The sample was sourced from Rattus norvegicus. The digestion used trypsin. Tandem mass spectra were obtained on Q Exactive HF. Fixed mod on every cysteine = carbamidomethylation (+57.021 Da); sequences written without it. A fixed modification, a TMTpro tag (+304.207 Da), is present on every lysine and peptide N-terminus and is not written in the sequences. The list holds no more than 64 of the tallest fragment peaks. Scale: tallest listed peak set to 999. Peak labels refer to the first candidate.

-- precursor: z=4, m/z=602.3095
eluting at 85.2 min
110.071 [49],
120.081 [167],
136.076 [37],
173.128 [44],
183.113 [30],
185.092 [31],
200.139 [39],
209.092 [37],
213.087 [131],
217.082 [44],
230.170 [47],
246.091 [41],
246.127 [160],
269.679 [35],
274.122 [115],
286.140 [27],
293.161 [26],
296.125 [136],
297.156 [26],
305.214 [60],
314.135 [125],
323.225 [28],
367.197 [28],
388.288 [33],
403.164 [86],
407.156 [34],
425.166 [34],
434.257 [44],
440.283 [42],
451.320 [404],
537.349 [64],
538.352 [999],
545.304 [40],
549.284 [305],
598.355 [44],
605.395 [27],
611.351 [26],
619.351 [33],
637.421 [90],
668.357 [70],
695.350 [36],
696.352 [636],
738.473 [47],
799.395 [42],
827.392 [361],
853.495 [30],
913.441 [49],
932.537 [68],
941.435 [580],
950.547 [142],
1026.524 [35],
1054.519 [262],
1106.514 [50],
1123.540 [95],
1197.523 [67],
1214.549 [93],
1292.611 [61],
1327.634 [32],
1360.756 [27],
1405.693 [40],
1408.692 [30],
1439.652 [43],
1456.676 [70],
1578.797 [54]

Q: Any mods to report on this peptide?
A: The answer is no.

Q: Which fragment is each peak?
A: y1 +K at 451.320, y2 +S at 538.352, y2^2 at 269.679, y3 +V at 637.421, y4 +T at 738.473, y5 +D at 853.495, y6 +P at 950.547, b1 +E at 434.257, b2 +D at 549.284, b3 +F at 696.352, b4 +M at 827.392, b5 +N at 941.435, b6 +I at 1054.519, b7 +C at 1214.549, b8 +I at 1327.634, b9 +E at 1456.676, y6-H2O at 932.537, b7-NH3 at 1197.523, b9-NH3 at 1439.652, a3 at 668.357, a4 at 799.395, a5 at 913.441, a6 at 1026.524, PD-CO internal at 185.092, PD internal at 213.087, DT internal at 217.082, MN internal at 246.091, IC-CO internal at 246.127, IC internal at 274.122, PDT-H2O internal at 296.125, PDT internal at 314.135, CIE internal at 403.164, immonium F at 120.081, intact tag at 305.214

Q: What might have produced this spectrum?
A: EDFMNICIEPDTVSK - high, 99%